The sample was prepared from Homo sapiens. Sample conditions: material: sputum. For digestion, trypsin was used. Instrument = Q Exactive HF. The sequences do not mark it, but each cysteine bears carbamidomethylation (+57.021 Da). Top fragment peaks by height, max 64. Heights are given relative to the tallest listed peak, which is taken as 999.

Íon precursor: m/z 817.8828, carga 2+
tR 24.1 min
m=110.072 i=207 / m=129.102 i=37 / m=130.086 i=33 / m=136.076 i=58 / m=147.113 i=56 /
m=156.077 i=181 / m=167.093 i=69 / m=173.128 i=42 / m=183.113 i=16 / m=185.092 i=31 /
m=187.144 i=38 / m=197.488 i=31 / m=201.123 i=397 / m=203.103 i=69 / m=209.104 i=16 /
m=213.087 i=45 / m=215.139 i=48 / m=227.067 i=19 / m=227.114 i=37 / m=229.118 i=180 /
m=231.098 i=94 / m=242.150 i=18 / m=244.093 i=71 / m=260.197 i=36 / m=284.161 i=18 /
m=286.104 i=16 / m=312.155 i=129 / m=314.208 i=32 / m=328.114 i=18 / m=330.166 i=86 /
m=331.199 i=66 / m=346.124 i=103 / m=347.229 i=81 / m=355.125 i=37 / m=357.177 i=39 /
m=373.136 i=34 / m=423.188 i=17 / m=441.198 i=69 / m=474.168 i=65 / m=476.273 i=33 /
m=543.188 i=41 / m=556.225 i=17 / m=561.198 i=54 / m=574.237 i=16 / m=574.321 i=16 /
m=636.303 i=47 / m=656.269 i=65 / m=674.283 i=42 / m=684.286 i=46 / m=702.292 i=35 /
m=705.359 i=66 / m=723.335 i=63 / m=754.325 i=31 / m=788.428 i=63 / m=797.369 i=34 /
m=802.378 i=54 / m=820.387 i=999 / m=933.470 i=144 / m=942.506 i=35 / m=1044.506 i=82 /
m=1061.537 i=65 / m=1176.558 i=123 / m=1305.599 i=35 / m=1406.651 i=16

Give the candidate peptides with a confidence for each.
DLTEDQLPSCESLK (secure, 99%)

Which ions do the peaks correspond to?
y1-18 (129.102), y1-17 (130.086), y1 (147.113), int PS (185.092), int LT-28 (187.144), a2 (201.123), int TE-28 (203.103), int TE-18 (213.087), int LT (215.139), b2 (229.118), int TE (231.098), int QL (242.150), int DQ (244.093), y2 (260.197), b3-18 (312.155), int TED-18 (328.114), b3 (330.166), int TED (346.124), y3 (347.229), int EDQ-18 (355.125), int DQL (357.177), int EDQ (373.136), b4-18 (441.198), int PSCE (474.168), y4 (476.273), b5-18 (556.225), int PSCES (561.198), b5 (574.237), y5 (636.303), int PSCESL (674.283), b6-18 (684.286), b6 (702.292), y6 (723.335), b7-18 (797.369), y7-18 (802.378), y7 (820.387), y8 (933.470), y9-17 (1044.506), y9 (1061.537), y10 (1176.558), y11 (1305.599), y12 (1406.651)

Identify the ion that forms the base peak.
Identity of m/z 820.387: y7 - the last 7 residues (PSCESLK), charge 1+.